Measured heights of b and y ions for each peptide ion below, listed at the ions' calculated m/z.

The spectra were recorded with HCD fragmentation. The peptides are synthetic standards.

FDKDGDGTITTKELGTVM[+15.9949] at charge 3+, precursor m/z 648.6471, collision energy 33
```text
(166.053) 100 (y1)
(263.103) 5 (b2)
(265.122) 15 (y2)
(391.198) 2 (b3)
(423.191) 3 (y4)
(506.225) 7 (b4)
(536.275) 1 (y5)
(563.246) 1 (b5)
(640.312) 2 (b12++)
(678.273) 6 (b6)
(704.833) 3 (b13++)
(735.294) 2 (b7)
(761.375) 2 (b14++)
(789.886) 1 (b15++)
(793.412) 3 (y7)
(836.342) 9 (b8)
(840.410) 2 (b16++)
(894.460) 3 (y8)
(949.426) 4 (b9)
(995.508) 4 (y9)
(1050.474) 2 (b10)
(1151.521) 2 (b11)
```

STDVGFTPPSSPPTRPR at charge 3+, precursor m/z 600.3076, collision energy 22
```text
(189.087) 8 (b2)
(304.114) 22 (b3)
(403.182) 12 (b4)
(460.204) 4 (b5)
(497.775) 1 (y9++)
(546.301) 42 (y10++)
(596.825) 33 (y11++)
(607.272) 3 (b6)
(670.359) 22 (y12++)
(698.870) 100 (y13++)
(708.320) 5 (b7)
(748.404) 14 (y14++)
(805.918) 23 (y15++)
```

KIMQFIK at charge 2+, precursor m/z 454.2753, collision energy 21
```text
(147.113) 38 (y1)
(242.186) 11 (b2)
(260.197) 6 (y2)
(373.227) 2 (b3)
(381.223) 2 (b6++)
(407.265) 7 (y3)
(501.285) 3 (b4)
(535.324) 8 (y4)
(648.354) 14 (b5)
(666.364) 93 (y5)
(761.438) 33 (b6)
(779.448) 100 (y6)
```

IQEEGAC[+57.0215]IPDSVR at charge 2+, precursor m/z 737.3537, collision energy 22
```text
(175.119) 6 (y1)
(242.150) 49 (b2)
(274.187) 2 (y2)
(361.219) 6 (y3)
(371.193) 19 (b3)
(476.246) 1 (y4)
(500.235) 19 (b4)
(557.257) 4 (b5)
(573.299) 100 (y5)
(616.782) 15 (y11++)
(628.294) 13 (b6)
(680.812) 16 (y12++)
(686.383) 16 (y6)
(788.324) 12 (b7)
(846.414) 33 (y7)
(901.408) 41 (b8)
(917.451) 10 (y8)
(974.472) 36 (y9)
(1103.515) 27 (y10)
(1232.558) 64 (y11)
(1299.589) 3 (b12)
```

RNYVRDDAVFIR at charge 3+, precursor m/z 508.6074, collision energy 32
```text
(175.119) 50 (y1)
(267.674) 1 (y4++)
(271.151) 3 (b2)
(288.203) 6 (y2)
(345.196) 10 (b5++)
(402.709) 24 (b6++)
(434.215) 13 (b3)
(435.271) 23 (y3)
(460.223) 100 (b7++)
(495.741) 15 (b8++)
(533.283) 11 (b4)
(534.340) 13 (y4)
(545.275) 27 (b9++)
(605.377) 41 (y5)
(618.810) 51 (b10++)
(627.336) 7 (y10++)
(675.352) 15 (b11++)
(684.357) 20 (y11++)
(720.404) 9 (y6)
(835.431) 7 (y7)
```

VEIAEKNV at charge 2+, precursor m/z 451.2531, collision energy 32
```text
(118.086) 4 (y1)
(229.118) 100 (b2)
(232.129) 10 (y2)
(337.198) 3 (y6++)
(342.202) 8 (b3)
(360.224) 36 (y3)
(413.239) 2 (b4)
(489.267) 21 (y4)
(542.282) 4 (b5)
(560.304) 36 (y5)
(673.388) 36 (y6)
(784.420) 8 (b7)
(802.430) 10 (y7)
```

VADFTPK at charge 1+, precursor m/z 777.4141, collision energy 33
```text
(147.113) 12 (y1)
(171.113) 5 (b2)
(244.166) 100 (y2)
(286.140) 34 (b3)
(345.213) 21 (y3)
(433.208) 7 (b4)
(492.282) 9 (y4)
(534.256) 10 (b5)
(607.309) 5 (y5)
(678.346) 3 (y6)
```

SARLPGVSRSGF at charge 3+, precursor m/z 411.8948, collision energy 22
```text
(159.076) 3 (b2)
(166.086) 9 (y1)
(214.634) 3 (b4++)
(223.108) 1 (y2)
(263.161) 11 (b5++)
(277.140) 6 (y5++)
(291.672) 15 (b6++)
(310.140) 2 (y3)
(315.178) 6 (b3)
(326.674) 10 (y6++)
(341.206) 17 (b7++)
(384.722) 2 (b8++)
(403.711) 17 (y8++)
(428.262) 25 (b4)
(462.772) 6 (b9++)
(466.241) 6 (y4)
(506.288) 2 (b10++)
(534.799) 18 (b11++)
(538.304) 26 (y10++)
(553.273) 100 (y5)
(573.823) 15 (y11++)
(582.336) 62 (b6)
(652.341) 11 (y6)
(681.404) 5 (b7)
(709.363) 18 (y7)
(806.416) 2 (y8)
```

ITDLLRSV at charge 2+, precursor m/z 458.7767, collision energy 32
```text
(118.086) 4 (y1)
(205.118) 9 (y2)
(215.139) 15 (b2)
(330.166) 8 (b3)
(361.219) 6 (y3)
(443.250) 1 (b4)
(474.303) 18 (y4)
(587.388) 43 (y5)
(702.414) 100 (y6)
(712.435) 2 (b6)
(803.462) 90 (y7)
```

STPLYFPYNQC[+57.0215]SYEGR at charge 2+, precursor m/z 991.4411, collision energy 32
```text
(175.119) 1 (y1)
(189.087) 1 (b2)
(232.140) 7 (y2)
(286.140) 4 (b3)
(361.183) 2 (y3)
(399.224) 6 (b4)
(524.246) 2 (y4)
(562.287) 2 (b5)
(611.278) 3 (y5)
(637.267) 10 (y10++)
(710.801) 5 (y11++)
(771.309) 5 (y6)
(897.401) 2 (y14++)
(899.368) 4 (y7)
(1013.411) 7 (y8)
(1176.474) 8 (y9)
(1273.527) 100 (y10)
(1420.595) 35 (y11)
(1583.658) 14 (y12)
(1696.742) 2 (y13)
```